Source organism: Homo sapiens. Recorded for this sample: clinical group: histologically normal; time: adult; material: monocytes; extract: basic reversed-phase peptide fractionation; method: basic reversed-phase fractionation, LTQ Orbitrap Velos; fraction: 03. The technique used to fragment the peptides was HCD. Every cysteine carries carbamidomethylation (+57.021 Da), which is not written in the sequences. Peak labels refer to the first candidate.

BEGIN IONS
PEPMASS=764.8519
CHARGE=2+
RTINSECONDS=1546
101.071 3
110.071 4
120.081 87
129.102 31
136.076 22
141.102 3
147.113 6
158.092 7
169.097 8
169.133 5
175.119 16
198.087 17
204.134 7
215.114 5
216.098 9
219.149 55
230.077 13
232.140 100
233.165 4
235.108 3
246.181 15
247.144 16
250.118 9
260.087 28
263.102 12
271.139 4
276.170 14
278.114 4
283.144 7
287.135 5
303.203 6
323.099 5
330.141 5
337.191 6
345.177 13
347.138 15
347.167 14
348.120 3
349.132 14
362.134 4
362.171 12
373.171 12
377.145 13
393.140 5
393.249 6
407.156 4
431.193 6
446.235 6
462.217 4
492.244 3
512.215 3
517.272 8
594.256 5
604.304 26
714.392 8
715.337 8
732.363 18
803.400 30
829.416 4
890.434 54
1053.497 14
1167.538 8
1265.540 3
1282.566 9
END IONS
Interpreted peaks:
| m/z | ion |
|---|---|
| 101.07 | imm. Q |
| 120.08 | imm. F |
| 136.08 | imm. Y |
| 158.09 | y1-NH3 |
| 175.12 | y1 |
| 198.09 | internal QS-H2O |
| 215.11 | y2-NH3 |
| 216.10 | internal QS |
| 219.15 | a2 |
| 230.08 | internal DN |
| 232.14 | y2 |
| 235.11 | internal FD-CO |
| 247.14 | b2 |
| 250.12 | internal NY-CO |
| 263.10 | internal FD |
| 278.11 | internal NY |
| 287.14 | internal SAQ |
| 330.14 | y3-NH3 |
| 347.17 | y3 |
| 362.17 | b3 |
| 373.17 | internal SAVD |
| 377.15 | internal FDN |
| 393.14 | internal DNY |
| 446.24 | y4 |
| 517.27 | y5 |
| 604.30 | y6 |
| 715.34 | y7-NH3 |
| 732.36 | y7 |
| 803.40 | y8 |
| 890.43 | y9 |
| 1053.50 | y10 |
| 1167.54 | y11 |
| 1265.54 | y12-NH3 |
| 1282.57 | y12 |
Proposed peptide: VFDNYSAQSAVDGR (near certain)
Precursor mass error: -4.0 ppm
Intensity explained: 72%
From protein: Rho-related GTP-binding protein RhoG (RHOG, P84095)
Location: 36-49
Protein's organism: Homo sapiens
Neutral mass: 1527.689 Da
Order not fixed by the main ion series: V1-F2